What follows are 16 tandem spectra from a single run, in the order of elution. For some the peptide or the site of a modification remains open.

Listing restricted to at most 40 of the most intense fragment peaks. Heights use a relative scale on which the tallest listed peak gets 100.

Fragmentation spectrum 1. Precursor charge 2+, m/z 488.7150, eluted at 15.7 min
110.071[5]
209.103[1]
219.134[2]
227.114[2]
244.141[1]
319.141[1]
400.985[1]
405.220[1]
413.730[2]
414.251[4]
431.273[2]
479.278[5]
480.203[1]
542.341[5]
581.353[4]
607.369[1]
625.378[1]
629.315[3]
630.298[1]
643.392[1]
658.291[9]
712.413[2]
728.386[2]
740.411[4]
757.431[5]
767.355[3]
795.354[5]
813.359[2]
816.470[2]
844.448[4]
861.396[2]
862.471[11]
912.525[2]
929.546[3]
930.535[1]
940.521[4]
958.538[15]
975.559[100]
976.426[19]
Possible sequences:
1. DRGGGSQHY [very likely]
Annotated peaks: 976.426 is parent, 658.291 is b7, 110.071 is immonium H, 795.354 is b8, 767.355 is a8, 861.396 is y8, 319.141 is y2, 244.141 is a2, 630.298 is a7, 480.203 is parent-NH3++

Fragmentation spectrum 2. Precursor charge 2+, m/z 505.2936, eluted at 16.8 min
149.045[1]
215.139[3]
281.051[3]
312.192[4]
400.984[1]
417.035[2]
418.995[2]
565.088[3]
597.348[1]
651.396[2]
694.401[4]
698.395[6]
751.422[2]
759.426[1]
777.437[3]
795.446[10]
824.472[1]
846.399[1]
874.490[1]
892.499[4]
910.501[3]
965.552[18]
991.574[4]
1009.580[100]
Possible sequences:
1. TPRKASGPPV [very likely]
Annotated peaks: 1009.580 is parent, 795.446 is b8, 698.395 is b7, 892.499 is b9, 312.192 is y3, 777.437 is b8-H2O, 215.139 is y2, 874.490 is b9-H2O

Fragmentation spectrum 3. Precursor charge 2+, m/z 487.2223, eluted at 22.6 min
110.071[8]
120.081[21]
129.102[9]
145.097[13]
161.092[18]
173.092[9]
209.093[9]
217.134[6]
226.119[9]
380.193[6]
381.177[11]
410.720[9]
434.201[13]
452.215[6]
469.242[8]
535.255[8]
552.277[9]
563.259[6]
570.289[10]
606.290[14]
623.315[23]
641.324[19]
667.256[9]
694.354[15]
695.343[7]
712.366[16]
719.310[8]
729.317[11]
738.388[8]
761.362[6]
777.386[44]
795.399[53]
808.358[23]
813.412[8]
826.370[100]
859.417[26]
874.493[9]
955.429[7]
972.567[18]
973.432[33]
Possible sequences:
1. FPEQAHSSA [very likely]
Annotated peaks: 826.370 is y8, 973.432 is parent, 808.358 is y8-H2O, 120.081 is immonium F, 729.317 is y7, 110.071 is immonium H, 563.259 is internal PEQAH, 217.134 is a2

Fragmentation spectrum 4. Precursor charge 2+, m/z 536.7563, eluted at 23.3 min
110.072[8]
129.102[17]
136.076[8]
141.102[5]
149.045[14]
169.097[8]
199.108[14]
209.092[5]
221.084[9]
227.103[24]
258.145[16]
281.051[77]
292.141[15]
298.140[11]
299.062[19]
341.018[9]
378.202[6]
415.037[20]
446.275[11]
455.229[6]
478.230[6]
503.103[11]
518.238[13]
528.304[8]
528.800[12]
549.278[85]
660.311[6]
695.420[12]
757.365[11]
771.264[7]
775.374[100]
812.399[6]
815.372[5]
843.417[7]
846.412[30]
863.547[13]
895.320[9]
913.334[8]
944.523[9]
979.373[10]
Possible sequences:
1. EPAPEPGHPAA [very likely]
Annotated peaks: 775.374 is y8, 549.278 is y6, 846.412 is y9, 227.103 is b2, 258.145 is y3, 292.141 is internal PGH, 199.108 is a2, 518.238 is internal PEPGH, 757.365 is y8-H2O, 298.140 is b3, 110.072 is immonium H, 169.097 is internal PA, 209.092 is b2-H2O, 141.102 is internal PA-CO, 815.372 is b8

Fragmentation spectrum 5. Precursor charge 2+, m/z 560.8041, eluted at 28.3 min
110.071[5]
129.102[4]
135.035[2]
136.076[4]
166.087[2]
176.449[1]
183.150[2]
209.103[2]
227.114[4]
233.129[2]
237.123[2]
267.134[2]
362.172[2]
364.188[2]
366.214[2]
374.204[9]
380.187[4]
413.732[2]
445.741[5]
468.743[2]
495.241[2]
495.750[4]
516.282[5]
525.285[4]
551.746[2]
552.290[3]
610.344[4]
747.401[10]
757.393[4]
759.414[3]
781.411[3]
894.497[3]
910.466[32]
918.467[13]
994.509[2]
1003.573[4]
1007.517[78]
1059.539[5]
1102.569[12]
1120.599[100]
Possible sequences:
1. IPYHNRIHA [near certain]
Annotated peaks: 1120.599 is parent, 1007.517 is y8, 910.466 is y7, 747.401 is y6, 374.204 is b3, 516.282 is b8++, 110.071 is immonium H, 610.344 is y5, 136.076 is immonium Y, 227.114 is y2, 495.750 is y8-NH3++, 781.411 is b6, 894.497 is b7, 552.290 is parent-NH3++, 209.103 is y2-H2O, 183.150 is a2

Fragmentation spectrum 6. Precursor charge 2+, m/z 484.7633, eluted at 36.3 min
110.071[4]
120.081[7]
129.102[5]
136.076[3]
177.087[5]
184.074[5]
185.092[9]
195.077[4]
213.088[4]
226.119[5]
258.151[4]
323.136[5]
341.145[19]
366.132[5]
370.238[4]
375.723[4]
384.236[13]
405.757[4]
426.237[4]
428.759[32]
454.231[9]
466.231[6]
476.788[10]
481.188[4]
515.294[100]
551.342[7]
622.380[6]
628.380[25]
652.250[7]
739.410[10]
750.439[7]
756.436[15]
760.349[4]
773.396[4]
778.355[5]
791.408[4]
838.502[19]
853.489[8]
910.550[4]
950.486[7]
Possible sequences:
1. DPQIPTRAA [near certain]
Annotated peaks: 515.294 is y5, 628.380 is y6, 341.145 is b3, 756.436 is y7, 739.410 is y7-NH3, 454.231 is b4, 185.092 is a2, 853.489 is y8, 323.136 is b3-H2O, 226.119 is internal PQ, 791.408 is b7-NH3, 258.151 is y5++, 426.237 is a4, 195.077 is b2-H2O, 213.088 is b2

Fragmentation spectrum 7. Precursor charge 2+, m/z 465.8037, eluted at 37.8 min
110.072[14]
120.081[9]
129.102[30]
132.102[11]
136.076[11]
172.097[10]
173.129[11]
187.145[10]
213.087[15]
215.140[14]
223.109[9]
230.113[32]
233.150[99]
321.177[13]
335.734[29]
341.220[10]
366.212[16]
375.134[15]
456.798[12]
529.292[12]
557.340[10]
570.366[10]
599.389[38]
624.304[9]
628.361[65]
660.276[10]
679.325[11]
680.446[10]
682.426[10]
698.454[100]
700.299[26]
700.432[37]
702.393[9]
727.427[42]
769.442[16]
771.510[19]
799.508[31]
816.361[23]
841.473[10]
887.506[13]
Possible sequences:
1. KTKAAVVTL [very likely]
Annotated peaks: 698.454 is b7, 233.150 is y2, 599.389 is b6, 799.508 is b8, 771.510 is a8, 215.140 is y2-H2O, 456.798 is parent-H2O++, 132.102 is y1, 680.446 is b7-H2O, 341.220 is b3-NH3

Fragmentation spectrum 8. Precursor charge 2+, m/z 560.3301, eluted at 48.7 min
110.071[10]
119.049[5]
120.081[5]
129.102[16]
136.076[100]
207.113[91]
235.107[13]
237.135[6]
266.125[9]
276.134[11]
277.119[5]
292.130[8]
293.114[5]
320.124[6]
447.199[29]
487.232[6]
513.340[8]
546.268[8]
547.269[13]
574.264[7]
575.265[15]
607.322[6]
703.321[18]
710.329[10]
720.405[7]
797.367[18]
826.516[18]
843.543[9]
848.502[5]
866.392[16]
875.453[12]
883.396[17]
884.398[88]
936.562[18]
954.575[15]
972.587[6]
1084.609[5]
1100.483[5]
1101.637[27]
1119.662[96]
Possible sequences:
1. GTLKIANKQF [very likely]
Annotated peaks: 826.516 is b8, 936.562 is b9-H2O, 954.575 is b9, 276.134 is y2-H2O, 513.340 is b5, 720.405 is y6, 607.322 is y5, 277.119 is y2-NH3, 848.502 is y7, 120.081 is immonium F

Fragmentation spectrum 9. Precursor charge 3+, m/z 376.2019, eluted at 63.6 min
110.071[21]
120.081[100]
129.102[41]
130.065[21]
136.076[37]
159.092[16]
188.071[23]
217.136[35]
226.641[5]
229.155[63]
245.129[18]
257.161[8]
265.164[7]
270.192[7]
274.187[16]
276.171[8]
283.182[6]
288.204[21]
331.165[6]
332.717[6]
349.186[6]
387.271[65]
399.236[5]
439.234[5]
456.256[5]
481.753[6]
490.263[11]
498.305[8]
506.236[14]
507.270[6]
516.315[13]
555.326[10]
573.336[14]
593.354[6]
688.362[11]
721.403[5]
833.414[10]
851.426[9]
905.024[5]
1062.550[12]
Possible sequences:
1. FKYDGEIRV [near certain]
Annotated peaks: 120.081 is immonium F, 387.271 is y3, 136.076 is immonium Y, 274.187 is y2, 573.336 is y5, 516.315 is y4, 688.362 is y6, 490.263 is y8++, 833.414 is y7-H2O, 555.326 is y5-H2O, 851.426 is y7, 276.171 is b2, 257.161 is y2-NH3, 498.305 is y4-H2O, 270.192 is internal IR, 481.753 is y8-NH3++, 456.256 is internal GEIR, 439.234 is b3, 399.236 is internal EIR

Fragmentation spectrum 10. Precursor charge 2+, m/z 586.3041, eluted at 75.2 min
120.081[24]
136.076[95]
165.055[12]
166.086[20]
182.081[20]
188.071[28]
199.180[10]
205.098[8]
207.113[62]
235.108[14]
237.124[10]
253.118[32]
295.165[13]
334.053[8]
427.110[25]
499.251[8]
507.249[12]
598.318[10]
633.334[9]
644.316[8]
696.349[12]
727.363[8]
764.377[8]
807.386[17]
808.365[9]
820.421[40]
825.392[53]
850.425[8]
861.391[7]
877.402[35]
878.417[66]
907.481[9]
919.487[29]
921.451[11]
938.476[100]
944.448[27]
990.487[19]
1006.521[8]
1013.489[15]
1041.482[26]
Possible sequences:
1. YTAKELNVSF [very likely]
Annotated peaks: 136.076 is immonium Y, 820.421 is b7, 253.118 is y2, 919.487 is b8, 120.081 is immonium F, 166.086 is y1, 235.108 is y2-H2O, 237.124 is a2, 907.481 is y8, 1006.521 is b9
Further peaks fit a co-eluting peptide: AYIERMNYI (2+), giving 295.165 is y2, 633.334 is b5, 696.349 is y5, 764.377 is b6, 825.392 is y6, 878.417 is b7, 938.476 is y7, 1041.482 is b8

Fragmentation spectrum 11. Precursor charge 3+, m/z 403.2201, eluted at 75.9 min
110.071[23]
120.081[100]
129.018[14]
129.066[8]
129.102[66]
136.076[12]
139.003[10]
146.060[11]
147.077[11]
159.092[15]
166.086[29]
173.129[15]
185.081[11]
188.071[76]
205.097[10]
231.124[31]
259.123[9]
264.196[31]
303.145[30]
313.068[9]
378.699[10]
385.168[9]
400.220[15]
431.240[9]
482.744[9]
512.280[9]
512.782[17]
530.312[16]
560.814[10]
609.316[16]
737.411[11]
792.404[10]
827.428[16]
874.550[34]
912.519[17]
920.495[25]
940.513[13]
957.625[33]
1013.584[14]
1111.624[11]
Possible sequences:
1. SSLKDFVKHF [near certain]
Annotated peaks: 120.081 is immonium F, 303.145 is y2, 166.086 is y1, 920.495 is y7, 110.071 is immonium H, 512.782 is b9-H2O++, 530.312 is y4, 147.077 is a2, 792.404 is y6, 560.814 is y9++, 431.240 is y3

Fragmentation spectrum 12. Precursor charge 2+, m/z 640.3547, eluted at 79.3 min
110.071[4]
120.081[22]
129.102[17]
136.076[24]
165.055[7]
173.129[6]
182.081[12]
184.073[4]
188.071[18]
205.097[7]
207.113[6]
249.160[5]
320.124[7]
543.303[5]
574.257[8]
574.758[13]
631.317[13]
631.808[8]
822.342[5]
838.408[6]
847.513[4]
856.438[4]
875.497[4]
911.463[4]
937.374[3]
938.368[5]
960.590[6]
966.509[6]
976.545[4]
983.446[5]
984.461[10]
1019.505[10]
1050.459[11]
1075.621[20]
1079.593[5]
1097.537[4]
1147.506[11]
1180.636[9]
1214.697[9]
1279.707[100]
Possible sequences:
1. VTLKNKYLDW [near certain]
Annotated peaks: 1279.707 is parent, 136.076 is immonium Y, 1075.621 is b9, 1180.636 is y9, 320.124 is y2, 205.097 is y1, 173.129 is a2, 838.408 is y6, 960.590 is b8, 966.509 is y7, 1079.593 is y8, 847.513 is b7

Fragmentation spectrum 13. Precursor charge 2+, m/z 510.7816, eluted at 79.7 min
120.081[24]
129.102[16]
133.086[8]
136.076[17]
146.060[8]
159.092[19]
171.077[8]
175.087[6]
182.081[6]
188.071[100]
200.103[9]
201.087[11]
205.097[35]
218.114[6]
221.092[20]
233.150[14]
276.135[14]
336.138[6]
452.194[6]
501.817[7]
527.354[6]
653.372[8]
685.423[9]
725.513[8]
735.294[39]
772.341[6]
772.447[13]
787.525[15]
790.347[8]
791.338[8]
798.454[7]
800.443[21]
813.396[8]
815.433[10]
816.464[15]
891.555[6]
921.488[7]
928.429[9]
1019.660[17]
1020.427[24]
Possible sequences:
1. VSKIVASMW [near certain]
Annotated peaks: 205.097 is y1, 159.092 is immonium W, 816.464 is b8, 685.423 is b7, 921.488 is y8, 798.454 is b8-H2O, 527.354 is b5, 336.138 is y2

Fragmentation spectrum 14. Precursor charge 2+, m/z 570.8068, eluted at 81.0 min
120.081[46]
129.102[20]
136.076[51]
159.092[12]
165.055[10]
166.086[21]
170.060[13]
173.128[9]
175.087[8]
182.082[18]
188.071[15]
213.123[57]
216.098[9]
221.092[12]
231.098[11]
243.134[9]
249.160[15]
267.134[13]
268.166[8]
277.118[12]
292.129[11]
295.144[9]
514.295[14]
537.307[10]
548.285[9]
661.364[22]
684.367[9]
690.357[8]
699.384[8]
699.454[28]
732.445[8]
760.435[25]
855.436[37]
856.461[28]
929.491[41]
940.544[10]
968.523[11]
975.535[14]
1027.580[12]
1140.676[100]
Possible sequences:
1. ATLGNFAKATF [near certain]
Annotated peaks: 120.081 is immonium F, 855.436 is y8, 856.461 is b9-H2O, 166.086 is y1, 975.535 is b10, 267.134 is y2, 968.523 is y9, 537.307 is y5, 684.367 is y6, 268.166 is b3-H2O

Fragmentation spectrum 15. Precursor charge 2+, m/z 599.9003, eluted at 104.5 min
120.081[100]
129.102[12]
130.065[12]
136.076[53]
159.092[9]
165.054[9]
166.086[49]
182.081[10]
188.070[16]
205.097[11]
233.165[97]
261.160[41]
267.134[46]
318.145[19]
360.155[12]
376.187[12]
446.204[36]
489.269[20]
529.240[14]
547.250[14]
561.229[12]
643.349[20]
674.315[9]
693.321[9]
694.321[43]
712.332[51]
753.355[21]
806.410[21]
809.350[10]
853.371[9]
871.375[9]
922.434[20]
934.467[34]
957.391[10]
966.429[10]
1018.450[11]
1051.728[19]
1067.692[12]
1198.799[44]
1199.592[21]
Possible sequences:
1. FPLIIKNLKI [toss-up]
Annotated peaks: 120.081 is immonium F, 1198.799 is parent, 1051.728 is y9, 1067.692 is b9

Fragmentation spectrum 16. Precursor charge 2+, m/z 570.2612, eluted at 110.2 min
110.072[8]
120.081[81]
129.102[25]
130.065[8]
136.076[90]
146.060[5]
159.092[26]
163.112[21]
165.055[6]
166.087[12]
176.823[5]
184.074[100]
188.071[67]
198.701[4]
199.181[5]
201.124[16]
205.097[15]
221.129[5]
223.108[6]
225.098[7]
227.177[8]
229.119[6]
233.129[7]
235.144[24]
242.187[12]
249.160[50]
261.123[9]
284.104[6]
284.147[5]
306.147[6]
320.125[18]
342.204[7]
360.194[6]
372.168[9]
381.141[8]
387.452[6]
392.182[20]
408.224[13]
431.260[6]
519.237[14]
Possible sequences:
1. HSFFSTIDW [near certain]
Annotated peaks: 120.081 is immonium F, 159.092 is immonium W, 320.125 is y2, 205.097 is y1, 519.237 is b4, 372.168 is b3, 110.072 is immonium H, 225.098 is b2

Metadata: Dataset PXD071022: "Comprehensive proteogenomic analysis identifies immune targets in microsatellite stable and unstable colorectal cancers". The sample was obtained from Homo sapiens. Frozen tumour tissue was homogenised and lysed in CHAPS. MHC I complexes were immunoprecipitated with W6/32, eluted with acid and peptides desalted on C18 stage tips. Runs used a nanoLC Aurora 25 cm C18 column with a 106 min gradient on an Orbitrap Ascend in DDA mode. Sample details: material: primary tumor tissue (colon); clinical group: colorectal adenocarcinoma; extract: HLA class I peptides (W6/32 immunoprecipitation). Note that the peptides were measured with no protease digestion. Spectra from Orbitrap Ascend.